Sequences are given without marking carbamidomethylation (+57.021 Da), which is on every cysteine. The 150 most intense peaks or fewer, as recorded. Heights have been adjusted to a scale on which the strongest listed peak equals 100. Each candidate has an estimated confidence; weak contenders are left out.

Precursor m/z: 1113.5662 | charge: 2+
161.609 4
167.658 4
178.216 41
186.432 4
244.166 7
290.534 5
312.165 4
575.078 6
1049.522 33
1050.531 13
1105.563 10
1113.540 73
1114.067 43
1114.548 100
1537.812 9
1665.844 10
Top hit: LFYHGPGNLGIRPDQTSEPK, 0.60; or something unlisted, 0.40
Precursor neutral mass: 2225.118 Da
Annotation: 1665.844 (b15); 1537.812 (b14); 244.166 (y2)

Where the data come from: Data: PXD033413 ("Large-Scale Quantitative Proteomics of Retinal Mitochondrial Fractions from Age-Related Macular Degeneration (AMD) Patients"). The sample analysed here came from Homo sapiens. Sample conditions: material: retinal pigment epithelium, organelle-enriched fraction; clinical group: early AMD (Minnesota Grading System stage 2). Protease used: trypsin. Which instrument? Orbitrap Fusion Lumos.